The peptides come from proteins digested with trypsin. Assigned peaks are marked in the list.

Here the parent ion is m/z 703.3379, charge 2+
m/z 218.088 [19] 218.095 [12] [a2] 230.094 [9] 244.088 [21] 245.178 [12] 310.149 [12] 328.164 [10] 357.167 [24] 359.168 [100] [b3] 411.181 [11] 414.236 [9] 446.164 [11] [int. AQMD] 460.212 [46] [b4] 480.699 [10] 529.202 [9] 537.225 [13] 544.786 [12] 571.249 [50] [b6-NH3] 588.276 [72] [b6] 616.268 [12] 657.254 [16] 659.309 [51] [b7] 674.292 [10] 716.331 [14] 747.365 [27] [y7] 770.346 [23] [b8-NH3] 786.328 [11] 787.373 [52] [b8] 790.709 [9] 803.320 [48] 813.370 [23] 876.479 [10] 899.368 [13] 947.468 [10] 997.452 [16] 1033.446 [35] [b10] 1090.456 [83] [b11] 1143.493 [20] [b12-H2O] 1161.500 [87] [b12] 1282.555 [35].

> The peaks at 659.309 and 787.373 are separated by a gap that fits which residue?
Here the gap is 128.064, a match for glutamine (Q) with its residue mass of 128.059.

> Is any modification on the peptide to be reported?
No, there is none to report.

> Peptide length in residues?
14 amino acid residues.

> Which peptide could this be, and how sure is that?
1) NMITGAAQMDGAIL, high

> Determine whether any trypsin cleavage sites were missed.
None present.

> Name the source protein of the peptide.
Elongation factor Tu (tufA, P0A6N3, Escherichia coli), residues 91 to 104.

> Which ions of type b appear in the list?
b3, b4, b6, b7, b8, b10, b11 and b12.

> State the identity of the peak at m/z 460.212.
What appears at m/z 460.212 is b4, namely the first 4 residues (NMIT), charge 1+.